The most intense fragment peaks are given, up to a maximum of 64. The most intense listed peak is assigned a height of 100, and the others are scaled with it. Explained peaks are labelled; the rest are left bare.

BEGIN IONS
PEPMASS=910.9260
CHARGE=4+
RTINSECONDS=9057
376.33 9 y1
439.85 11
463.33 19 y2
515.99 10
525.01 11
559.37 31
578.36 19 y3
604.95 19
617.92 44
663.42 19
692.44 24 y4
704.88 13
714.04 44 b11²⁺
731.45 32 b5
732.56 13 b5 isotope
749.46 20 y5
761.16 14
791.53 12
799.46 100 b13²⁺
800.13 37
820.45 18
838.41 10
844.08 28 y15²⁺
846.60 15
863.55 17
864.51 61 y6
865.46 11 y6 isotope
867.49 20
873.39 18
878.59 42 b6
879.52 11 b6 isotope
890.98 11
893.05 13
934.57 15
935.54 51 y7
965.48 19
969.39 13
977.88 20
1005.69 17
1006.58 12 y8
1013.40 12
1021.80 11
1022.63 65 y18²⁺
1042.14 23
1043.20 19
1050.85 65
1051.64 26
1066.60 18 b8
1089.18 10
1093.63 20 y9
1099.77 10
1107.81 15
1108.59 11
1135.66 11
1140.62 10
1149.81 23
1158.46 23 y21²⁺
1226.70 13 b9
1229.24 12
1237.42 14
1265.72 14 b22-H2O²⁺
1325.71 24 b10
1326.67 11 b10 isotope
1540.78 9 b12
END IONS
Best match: [+229.1629]-GSDELFSTC[+57.0215]VTNGPFIM[+15.9949]SSNSASAAN[+0.9840]GNDSK[+229.1629]
Confidence: very likely
Alternative assignments: none
Formula: C145[13C]8H240N38[15N]2O58S2
Calculated mass: 3639.6711 Da
Cleavages seen: 18 of 30
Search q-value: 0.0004
Source protein: Polypyrimidine tract-binding protein 1 (PTBP1, P26599)
Location: 15-45
Species: Homo sapiens
Observed mass: 3639.675 Da

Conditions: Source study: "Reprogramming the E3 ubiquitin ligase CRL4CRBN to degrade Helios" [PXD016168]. Sample source (organism): Homo sapiens. Conditions of this sample: run type: fraction series; strain: Jurkat; material: cells; health: T-cell acute lymphoblastic leukemia cell line; time: 4 hours; tmt channels: vehicle (DMSO) x3, ALV1 1 µM, ALV2 1 µM; fraction: 22. Protease: trypsin. The measurements used Orbitrap Fusion Lumos as the mass spectrometer and CID for fragmentation. MS2 resolution: low (0.5 m/z tolerance).